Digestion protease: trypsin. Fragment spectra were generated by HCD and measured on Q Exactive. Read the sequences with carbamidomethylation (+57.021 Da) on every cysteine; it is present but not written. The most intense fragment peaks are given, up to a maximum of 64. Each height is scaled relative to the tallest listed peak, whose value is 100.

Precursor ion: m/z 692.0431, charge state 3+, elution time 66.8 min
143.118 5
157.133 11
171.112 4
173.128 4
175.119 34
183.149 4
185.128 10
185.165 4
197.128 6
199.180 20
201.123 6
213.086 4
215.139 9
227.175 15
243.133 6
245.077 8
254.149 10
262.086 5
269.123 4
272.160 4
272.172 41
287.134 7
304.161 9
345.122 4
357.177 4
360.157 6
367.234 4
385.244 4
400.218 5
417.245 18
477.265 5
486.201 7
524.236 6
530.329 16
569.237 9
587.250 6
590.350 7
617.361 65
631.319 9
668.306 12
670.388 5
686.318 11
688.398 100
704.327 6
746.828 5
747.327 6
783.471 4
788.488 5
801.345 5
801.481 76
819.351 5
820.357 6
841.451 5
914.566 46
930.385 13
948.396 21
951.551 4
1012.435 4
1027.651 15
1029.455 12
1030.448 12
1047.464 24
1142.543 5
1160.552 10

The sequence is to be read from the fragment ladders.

Since the precursor at m/z 692.0431 has charge 3+, its neutral mass is 2073.107 Da.

y series, read from the C-terminus, starting from water plus a proton (19.018):
y1 175.119: +156.101 = R
y2 304.161: +129.042 = E
y3 417.245: +113.084 = L/I
y4 530.329: +113.084 = L/I
y5 617.361: +87.032 = S
y6 688.398: +71.037 = A
y7 801.481: +113.083 = L/I
y8 914.566: +113.085 = L/I
y9 1027.651: +113.085 = L/I
Interval from the last y ion to the full peptide (MH+): 1046.46 = residues not identified by this step

b ladder from the N-terminus, baseline proton = 1.007:
b2 243.133: +242.126 = perhaps E + L/I, or K + N (order unknown)
b3 357.177: +114.044 = N
b? 704.327: +347.150 = residues not identified by this step
b? 819.351: +115.024 = D
b? 948.396: +129.045 = E
b? 1047.464: +99.068 = V
b? 1160.552: +113.088 = L/I

So far the sequence reads (242.126 Da)N(347.150 Da)DEVLLLASLLER, with masses in place of the unread parts. L is written for L/I.

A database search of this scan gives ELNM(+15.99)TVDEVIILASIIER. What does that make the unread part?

242.126: EL, 242.127 by calculation
347.150: M(+15.99)TV, 347.151 by calculation
The whole peptide comes to 2073.103 Da, against 2073.107 measured.

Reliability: 0.99
Identified fragments: y1 175.119 | y2 304.161 | y3 417.245 | y4 530.329 | y5 617.361 | y6 688.398 | y7 801.481 | y8 914.566 | y9 1027.651 | b2 243.133 | b3 357.177 | b6 704.327 | b7 819.351 | b8 948.396 | b9 1047.464 | b10 1160.552 | y2-NH3 287.134 | y3-NH3 400.218 | y6-H2O 670.388 | y7-H2O 783.471 | b4-H2O 486.201 | b5-H2O 587.250 | b6-H2O 686.318 | b7-H2O 801.345 | b8-H2O 930.385 | b9-H2O 1029.455 | b10-H2O 1142.543 | a2 215.139 | int(LA-CO) 157.133 | int(TV-CO) 173.128 | int(LA) 185.128 | int(II-CO) 199.180 | int(TV) 201.123 | int(II) 227.175 | int(DE) 245.077 | int(LAS-H2O) 254.149 | int(NM(+15.99)) 262.086 | int(LAS) 272.160 | int(ILAS) 385.244